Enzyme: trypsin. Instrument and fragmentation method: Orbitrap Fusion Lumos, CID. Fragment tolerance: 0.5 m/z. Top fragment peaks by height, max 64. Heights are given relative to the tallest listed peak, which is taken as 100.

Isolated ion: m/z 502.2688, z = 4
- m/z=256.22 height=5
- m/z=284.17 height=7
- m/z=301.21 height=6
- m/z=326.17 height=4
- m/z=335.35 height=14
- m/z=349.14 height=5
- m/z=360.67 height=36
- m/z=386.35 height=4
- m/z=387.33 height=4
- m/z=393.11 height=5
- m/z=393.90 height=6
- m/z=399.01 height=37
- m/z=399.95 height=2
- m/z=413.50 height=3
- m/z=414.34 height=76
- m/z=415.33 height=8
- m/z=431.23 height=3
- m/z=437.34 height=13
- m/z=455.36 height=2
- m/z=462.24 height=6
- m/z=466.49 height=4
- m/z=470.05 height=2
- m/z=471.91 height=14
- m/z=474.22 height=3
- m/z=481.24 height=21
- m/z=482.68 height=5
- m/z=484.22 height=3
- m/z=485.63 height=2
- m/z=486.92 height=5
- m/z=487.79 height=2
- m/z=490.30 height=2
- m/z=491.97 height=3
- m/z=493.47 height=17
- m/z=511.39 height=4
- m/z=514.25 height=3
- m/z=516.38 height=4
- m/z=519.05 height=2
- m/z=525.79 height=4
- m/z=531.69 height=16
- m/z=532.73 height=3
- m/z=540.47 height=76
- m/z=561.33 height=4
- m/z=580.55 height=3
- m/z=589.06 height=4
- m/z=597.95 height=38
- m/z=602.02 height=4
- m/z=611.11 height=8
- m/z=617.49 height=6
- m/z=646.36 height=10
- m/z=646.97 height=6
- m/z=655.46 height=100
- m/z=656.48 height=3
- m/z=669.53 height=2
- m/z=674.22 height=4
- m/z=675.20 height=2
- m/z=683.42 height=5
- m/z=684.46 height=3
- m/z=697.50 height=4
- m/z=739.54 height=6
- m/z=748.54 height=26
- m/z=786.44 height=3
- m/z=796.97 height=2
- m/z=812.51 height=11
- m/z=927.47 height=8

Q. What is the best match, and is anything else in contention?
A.
1) [+229.1629]-ALPWDDHRPQVTWR [99%]

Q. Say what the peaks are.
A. 301.21 [b_1+] | 360.67 [y_8+++] | 386.35 [a_2+] | 399.01 [y_9+++] | 414.34 [b_2+] | 415.33 [b_2+ isotope] | 437.34 [y_10+++] | 462.24 [y_3+] | 471.91 [y_7++] | 493.47 [y_11-H2O+++ or b_3-H2O+] | 511.39 [b_3+] | 540.47 [y_8++] | 561.33 [y_4+] | 597.95 [y_9++] | 646.36 [y_10-H2O++] | 655.46 [y_10++] | 697.50 [b_4+] | 748.54 [y_11++] | 786.44 [y_6+] | 796.97 [y_12++] | 812.51 [b_5+] | 927.47 [b_6+]

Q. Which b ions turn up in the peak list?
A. b1, b2, b3, b4, b5 and b6.

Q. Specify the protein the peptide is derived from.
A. Elongator complex protein 1 (ELP1, O95163), residues 188 to 201.

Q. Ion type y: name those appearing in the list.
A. y3, y4, y6, y7, y8, y9, y10, y11 and y12.

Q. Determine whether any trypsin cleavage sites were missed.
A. Zero.